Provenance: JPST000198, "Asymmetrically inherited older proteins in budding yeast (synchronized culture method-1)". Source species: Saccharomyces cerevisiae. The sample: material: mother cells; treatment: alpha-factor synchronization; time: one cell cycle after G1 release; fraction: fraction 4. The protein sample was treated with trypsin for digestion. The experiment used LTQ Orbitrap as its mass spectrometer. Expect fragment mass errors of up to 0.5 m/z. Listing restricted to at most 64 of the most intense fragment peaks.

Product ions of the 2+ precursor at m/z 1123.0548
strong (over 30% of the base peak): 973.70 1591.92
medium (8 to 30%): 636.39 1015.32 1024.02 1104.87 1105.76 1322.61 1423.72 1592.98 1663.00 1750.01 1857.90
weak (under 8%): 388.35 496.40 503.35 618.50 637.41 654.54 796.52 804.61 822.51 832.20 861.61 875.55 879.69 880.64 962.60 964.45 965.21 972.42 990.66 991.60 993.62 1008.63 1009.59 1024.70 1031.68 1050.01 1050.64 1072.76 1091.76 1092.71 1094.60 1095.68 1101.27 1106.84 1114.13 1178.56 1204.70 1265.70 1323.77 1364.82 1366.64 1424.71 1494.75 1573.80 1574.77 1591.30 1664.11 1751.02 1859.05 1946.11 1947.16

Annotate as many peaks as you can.
388.35: y3 +QLK
503.35: y4 +D
861.61: y7 +NML
990.66: y8 +E
1091.76: y9 +T
1178.56: y10 +S
1265.70: y11 +S
1322.61: y12 +G
1423.72: y13 +T
1494.75: y14 +A
1591.92: y15 +P
796.52: y15++
1663.00: y16 +A
832.20: y16++
1750.01: y17 +S
875.55: y17++
1946.11: y19 +PV
973.70: y19++
1024.02: y20++ +T
1072.76: y21++ +P
496.40: b5
654.54: b7 +SA
822.51: b9 +PA
1857.90: b19
1573.80: y15-H2O
1015.32: y20-H2O++
636.39: b7-H2O
804.61: b9-H2O
962.60: b11-H2O
1366.64: b15-H2O
1114.13: parent-H2O++
637.41: b7-H2O 13C
1092.71: y9 13C
1323.77: y12 13C
1424.71: y13 13C
1592.98: y15 13C
1664.11: y16 13C
1751.02: y17 13C
1859.05: b19 13C
1947.16: y19 13C

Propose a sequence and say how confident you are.
  TPTPVSAPATGSSTENMLDQLK (almost certain, 99%)

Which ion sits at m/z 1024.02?
Ion y20++ is the peak at m/z 1024.02: the last 20 residues (TPVSAPATGSSTENMLDQLK), charge 2+.